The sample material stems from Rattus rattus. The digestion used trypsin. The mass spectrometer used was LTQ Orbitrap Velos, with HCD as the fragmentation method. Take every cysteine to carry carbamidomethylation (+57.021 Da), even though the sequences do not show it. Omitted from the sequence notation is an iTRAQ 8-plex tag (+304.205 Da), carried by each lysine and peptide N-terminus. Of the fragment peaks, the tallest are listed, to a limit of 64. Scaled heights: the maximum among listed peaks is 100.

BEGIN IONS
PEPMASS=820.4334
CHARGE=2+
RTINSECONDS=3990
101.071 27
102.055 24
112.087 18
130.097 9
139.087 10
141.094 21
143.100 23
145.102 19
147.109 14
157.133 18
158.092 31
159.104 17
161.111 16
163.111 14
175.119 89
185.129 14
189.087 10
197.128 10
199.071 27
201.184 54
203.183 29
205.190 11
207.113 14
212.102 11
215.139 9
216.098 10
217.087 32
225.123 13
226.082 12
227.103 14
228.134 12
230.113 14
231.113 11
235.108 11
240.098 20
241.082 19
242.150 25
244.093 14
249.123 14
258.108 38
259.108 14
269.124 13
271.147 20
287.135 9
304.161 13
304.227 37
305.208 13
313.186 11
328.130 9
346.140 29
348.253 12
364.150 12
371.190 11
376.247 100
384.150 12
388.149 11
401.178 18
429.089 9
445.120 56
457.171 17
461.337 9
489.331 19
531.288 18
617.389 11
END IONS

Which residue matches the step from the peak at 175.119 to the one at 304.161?
Between the peaks lies a gap of 129.042, matching glutamate (E), for which the residue mass is 129.043.

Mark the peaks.
376.247 is b1; 175.119 is y1; 158.092 is y1-NH3; 346.140 is EFS-H2O internal; 101.071 is imm(Q); 102.055 is imm(E); 489.331 is b2; 401.178 is y3-NH3; 531.288 is y4; 112.087 is imm(R-NH3); 305.208 is cleaved tag; 304.161 is y2; 348.253 is a1; 364.150 is EFS internal; 617.389 is b3; 371.190 is LQE internal; 287.135 is y2-NH3; 461.337 is a2

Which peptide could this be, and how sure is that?
1. ALQEFSELNER - 0.99

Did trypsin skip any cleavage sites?
No missed cleavages.

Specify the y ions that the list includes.
y1, y2 and y4.